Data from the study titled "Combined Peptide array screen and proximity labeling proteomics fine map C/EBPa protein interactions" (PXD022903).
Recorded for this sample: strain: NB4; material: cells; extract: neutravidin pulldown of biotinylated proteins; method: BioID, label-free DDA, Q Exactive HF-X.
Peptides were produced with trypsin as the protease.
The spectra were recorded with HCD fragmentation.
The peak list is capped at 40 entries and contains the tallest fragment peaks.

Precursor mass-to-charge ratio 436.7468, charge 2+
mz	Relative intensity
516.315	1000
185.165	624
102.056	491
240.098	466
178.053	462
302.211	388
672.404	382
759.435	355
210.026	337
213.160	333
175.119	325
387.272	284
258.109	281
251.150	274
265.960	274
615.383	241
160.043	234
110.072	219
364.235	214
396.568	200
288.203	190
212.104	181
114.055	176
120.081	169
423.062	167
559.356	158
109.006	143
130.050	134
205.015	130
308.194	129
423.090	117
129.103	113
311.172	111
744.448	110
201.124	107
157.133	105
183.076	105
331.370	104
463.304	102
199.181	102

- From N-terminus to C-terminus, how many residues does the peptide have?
  Residue count: 8.

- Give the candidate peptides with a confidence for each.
  #1 (+42.01)-ASGVEVLR | 99%

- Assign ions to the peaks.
  y4 at 516.315, imm E at 102.056, b3-H2O at 240.098, y6 at 672.404, y7 at 759.435, y1 at 175.119, y3 at 387.272, b3 at 258.109, y5 at 615.383, y2 at 288.203, b1 at 114.055, y5^2 at 308.194, b2-H2O at 183.076